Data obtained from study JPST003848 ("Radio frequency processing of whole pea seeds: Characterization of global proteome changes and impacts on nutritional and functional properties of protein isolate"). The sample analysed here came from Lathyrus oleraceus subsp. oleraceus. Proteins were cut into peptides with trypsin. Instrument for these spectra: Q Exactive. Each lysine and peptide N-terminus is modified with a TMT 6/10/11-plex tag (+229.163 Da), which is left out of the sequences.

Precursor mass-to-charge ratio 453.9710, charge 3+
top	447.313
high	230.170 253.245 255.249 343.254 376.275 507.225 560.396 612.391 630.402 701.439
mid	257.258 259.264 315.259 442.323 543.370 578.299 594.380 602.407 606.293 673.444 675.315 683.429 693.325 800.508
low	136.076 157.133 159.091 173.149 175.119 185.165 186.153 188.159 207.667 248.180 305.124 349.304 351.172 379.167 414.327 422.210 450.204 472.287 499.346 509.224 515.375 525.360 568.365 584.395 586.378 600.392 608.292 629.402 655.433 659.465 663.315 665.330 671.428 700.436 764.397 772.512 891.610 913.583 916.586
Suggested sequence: LVTSAVIAK
Est. probability: 99%
Formula: C57[13C]8H116N12[15N]2O16
Monoisotopic mass: 1358.8903 Da
Share of listed intensity explained: 62%
Bonds covered: 8 of 8
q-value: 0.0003
Neutral mass: 1358.891 Da
Residues the ladder does not order: none
Peak annotations: 447.313 y2 | 630.402 b4 | 701.439 b5 | 612.391 b4-H2O | 376.275 y1 | 230.170 whole tag | 343.254 b1 | 560.396 y3 | 442.323 b2 | 543.370 b3 | 683.429 b5-H2O | 673.444 a5 | 800.508 b6 | 315.259 a1 | 602.407 a4 | 525.360 b3-H2O | 772.512 a6 | 414.327 a2 | 659.465 y4 | 913.583 b7 | 515.375 a3